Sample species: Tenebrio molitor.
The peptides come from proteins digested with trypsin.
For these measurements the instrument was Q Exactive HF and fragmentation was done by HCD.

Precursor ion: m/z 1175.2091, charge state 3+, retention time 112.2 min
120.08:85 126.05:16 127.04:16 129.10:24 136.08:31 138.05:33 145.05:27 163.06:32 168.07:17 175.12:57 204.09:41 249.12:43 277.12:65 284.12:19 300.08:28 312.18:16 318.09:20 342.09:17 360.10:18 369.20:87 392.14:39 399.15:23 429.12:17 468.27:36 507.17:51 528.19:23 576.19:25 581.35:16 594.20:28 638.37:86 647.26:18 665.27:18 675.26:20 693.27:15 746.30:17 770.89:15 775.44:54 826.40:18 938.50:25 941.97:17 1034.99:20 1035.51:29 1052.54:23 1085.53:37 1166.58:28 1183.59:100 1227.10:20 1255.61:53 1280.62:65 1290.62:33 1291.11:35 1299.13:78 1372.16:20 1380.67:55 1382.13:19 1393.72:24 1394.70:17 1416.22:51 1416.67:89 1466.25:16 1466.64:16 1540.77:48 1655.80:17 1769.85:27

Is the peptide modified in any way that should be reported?
No modifications to list.

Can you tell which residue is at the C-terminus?
The residue is arginine (R).

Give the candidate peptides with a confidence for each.
FEDDSVAYSGSPVTGEINDFINNNYHGLVGHR, 99%

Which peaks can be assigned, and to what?
imm(F) at 120.08 | imm(Y) at 136.08 | y1 at 175.12 | a2 at 249.12 | b2 at 277.12 | DDS-18 internal at 300.08 | y2 at 312.18 | DDS internal at 318.09 | EDD-18 internal at 342.09 | EDD internal at 360.10 | y3 at 369.20 | b3 at 392.14 | y4 at 468.27 | b4 at 507.17 | b5-18 at 576.19 | y5 at 581.35 | b5 at 594.20 | y6 at 638.37 | a6 at 665.27 | b6-18 at 675.26 | b6 at 693.27 | b7-18 at 746.30 | y13^2+ at 770.89 | y7 at 775.44 | y8 at 938.50 | y16^2+ at 941.97 | y18^2+ at 1034.99 | y9-17 at 1035.51 | y9 at 1052.54 | y19^2+ at 1085.53 | y10 at 1166.58 | y21^2+ at 1183.59 | y22^2+ at 1227.10 | y23^2+ at 1255.61 | y11 at 1280.62 | y24-17^2+ at 1290.62 | y24^2+ at 1299.13 | y25-17^2+ at 1372.16 | y25^2+ at 1380.67 | y12 at 1393.72 | y13 at 1540.77 | y14 at 1655.80 | y15 at 1769.85

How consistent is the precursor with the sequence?
The error is -0.6 ppm relative to the theoretical m/z of 1175.2098.

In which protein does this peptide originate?
Xaa-Pro dipeptidase (GEV33_007111, A0A8J6HBC0), residues 211 to 242.

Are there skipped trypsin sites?
No site was missed.

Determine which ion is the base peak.
m/z 1183.59 corresponds to y21^2+, i.e. the last 21 residues (PVTGEINDFINNNYHGLVGHR), charge 2+.